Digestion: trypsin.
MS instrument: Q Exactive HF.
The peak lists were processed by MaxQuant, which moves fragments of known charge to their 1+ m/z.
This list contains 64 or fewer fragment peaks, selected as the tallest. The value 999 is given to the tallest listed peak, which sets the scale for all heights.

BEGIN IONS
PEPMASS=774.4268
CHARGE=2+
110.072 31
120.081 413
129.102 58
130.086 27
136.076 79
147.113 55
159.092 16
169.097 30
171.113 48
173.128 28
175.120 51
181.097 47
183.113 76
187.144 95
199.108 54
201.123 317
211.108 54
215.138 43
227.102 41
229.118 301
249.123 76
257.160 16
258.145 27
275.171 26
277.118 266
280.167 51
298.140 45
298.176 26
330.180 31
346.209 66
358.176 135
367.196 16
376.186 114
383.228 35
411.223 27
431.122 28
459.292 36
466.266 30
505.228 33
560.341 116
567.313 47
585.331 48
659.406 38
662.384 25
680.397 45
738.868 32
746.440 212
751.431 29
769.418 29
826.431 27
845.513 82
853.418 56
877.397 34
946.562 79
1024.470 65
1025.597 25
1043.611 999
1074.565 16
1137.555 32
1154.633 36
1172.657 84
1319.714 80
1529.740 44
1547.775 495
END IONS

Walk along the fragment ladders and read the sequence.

Charge 2+ and m/z 774.4268 put the neutral mass of the precursor at 1546.839 Da.

y series from the C-terminal end, starting value H2O + H+ (19.018):
y1 147.113: +128.095 = K
y2 275.171: +128.058 = Q
y3 346.209: +71.038 = A
y4 459.292: +113.083 = L/I
y5 560.341: +101.049 = T
y6 659.406: +99.065 = V
y7 746.440: +87.034 = S
y8 845.513: +99.073 = V
y9 946.562: +101.049 = T
y10 1043.611: +97.049 = P
y11 1172.657: +129.046 = E
y12 1319.714: +147.057 = F
Remainder from the last y ion to MH+: 228.13 = a stretch of undetermined residues

b series read N-terminus first; origin at a proton (1.007):
b2 229.118: +228.111 = perhaps D + L/I, or E + V, or M + P (order unknown)
b3 376.186: +147.068 = F
b4 505.228: +129.042 = E

Result: [228.111]FEPTVSVTLAQK, incomplete where a mass is shown. L = Leu or Ile.

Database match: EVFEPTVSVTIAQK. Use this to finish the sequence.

The gap of 228.111 is EV, calculated 228.111.
Peptide mass: 1546.824 Da (calculated).

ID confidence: 90%
Explained peaks: 120.08 F immonium, 129.10 y1-H2O+, 130.09 y1-NH3+, 147.11 y1+, 171.11 internal-PT-CO, 181.10 internal-PT-H2O, 187.14 internal-TI-CO, 199.11 internal-PT, 201.12 a2+, 211.11 b2-H2O+, 215.14 internal-TI, 227.10 internal-EP, 229.12 b2+, 249.12 internal-FE-CO, 257.16 y2-H2O+, 258.15 y2-NH3+, 275.17 y2+, 277.12 internal-FE, 280.17 internal-PTV-H2O, 298.18 internal-PTV, 346.21 y3+, 358.18 b3-H2O+, 376.19 b3+, 459.29 y4+, 505.23 b4+, 560.34 y5+, 659.41 y6+, 746.44 y7+, 845.51 y8+, 946.56 y9+, 1025.60 y10-H2O+, 1043.61 y10+, 1154.63 y11-H2O+, 1172.66 y11+, 1319.71 y12+